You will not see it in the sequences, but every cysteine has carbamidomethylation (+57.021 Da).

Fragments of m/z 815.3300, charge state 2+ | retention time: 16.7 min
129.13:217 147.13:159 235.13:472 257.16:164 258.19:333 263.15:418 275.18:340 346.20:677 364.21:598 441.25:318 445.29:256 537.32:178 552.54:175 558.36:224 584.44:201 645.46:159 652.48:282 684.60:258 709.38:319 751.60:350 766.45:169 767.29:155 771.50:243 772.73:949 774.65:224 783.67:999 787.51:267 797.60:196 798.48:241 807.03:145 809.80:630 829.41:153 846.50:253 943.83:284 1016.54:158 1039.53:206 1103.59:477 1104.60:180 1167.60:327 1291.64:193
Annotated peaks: 147.13 = y1 +K | 275.18 = y2 +Q | 537.32 = y4 +M(ox)D | 652.48 = y5 +D | 709.38 = y6 +G | 846.50 = y7 +H | 1167.60 = y10 +SSM(ox) | 584.44 = y10++ | 684.60 = y12++ +TV | 263.15 = b2 +DF | 364.21 = b3 +T | 129.13 = y1-H2O | 257.16 = y2-H2O | 258.19 = y2-NH3 | 829.41 = y7-NH3 | 346.20 = b3-H2O | 445.29 = b4-H2O | 766.45 = b7-H2O | 235.13 = a2
Candidate peptides:
1. DFTVSSM(ox)HGDM(ox)DQK (confident)
Mods: oxidation on M7 and oxidation on M11 | Precursor error: +0.5 ppm | Backbone bonds with an ion: 9 of 13 | Source protein: RNA helicase (TGME49_250770, A0A125YLG2) | Protein positions: 302-315 | Residues whose order the peaks leave open: D1-F2, S5-M7, M11-D12

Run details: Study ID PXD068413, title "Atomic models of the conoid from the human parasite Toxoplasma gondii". Source organism: Toxoplasma gondii. Proteins were subjected to digestion with trypsin. The data come from Orbitrap Eclipse. Fragment masses are of low resolution, good to about 0.5 m/z.